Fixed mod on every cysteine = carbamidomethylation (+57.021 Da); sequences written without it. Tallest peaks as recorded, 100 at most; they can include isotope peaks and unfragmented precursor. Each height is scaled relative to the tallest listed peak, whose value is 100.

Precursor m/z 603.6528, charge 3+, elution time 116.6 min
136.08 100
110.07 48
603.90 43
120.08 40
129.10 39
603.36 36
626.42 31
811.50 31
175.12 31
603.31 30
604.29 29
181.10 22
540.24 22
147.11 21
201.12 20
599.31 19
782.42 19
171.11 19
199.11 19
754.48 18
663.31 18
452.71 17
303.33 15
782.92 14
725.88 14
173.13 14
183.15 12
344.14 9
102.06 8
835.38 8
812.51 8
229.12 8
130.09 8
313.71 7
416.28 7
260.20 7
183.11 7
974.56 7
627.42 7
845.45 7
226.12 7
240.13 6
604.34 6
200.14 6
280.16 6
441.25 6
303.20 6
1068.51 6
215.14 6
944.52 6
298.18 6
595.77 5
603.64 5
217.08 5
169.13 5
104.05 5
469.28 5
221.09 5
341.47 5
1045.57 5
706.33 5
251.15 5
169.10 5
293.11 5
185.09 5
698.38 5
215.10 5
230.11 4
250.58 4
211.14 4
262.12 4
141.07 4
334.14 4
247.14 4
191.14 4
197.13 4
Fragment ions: 136.08 imm(Y), 129.10 y1-18, 626.42 y6, 811.50 y9, 147.11 y1, 754.48 y8, 102.06 a1, 835.38 b7, 812.51 y9 M+1, 130.09 y1-17, 313.71 y6^2, 416.28 y4, 974.56 y10, 627.42 y6 M+1, 226.12 internal GAP, 240.13 b2-18, 303.20 y3, 706.33 b6
ID: EKVDYAEYGGAPLLGVK
Confidence: very high
Close rivals: none found
Formula: C83H129N19O26
Precursor mass error: +0.5 ppm
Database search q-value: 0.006
Neutral mass: 1807.937 Da
Residues the ladder does not order: E1-A6, G10-A11, P12-L13, G15-V16

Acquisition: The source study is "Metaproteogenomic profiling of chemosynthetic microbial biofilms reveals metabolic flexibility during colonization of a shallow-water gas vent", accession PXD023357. Recorded for this sample: organism: microbial mat metagenome (Epsilon- and Gammaproteobacteria); material: filamentous microbial biofilm; setting: shallow-water marine gas vent, about 3 m depth; extract: total protein, Laemmli buffer and urea, in-gel trypsin digest; method: label-free nanoLC-MS/MS, C18, Q Exactive HF, data-dependent acquisition. Proteins were subjected to digestion with trypsin.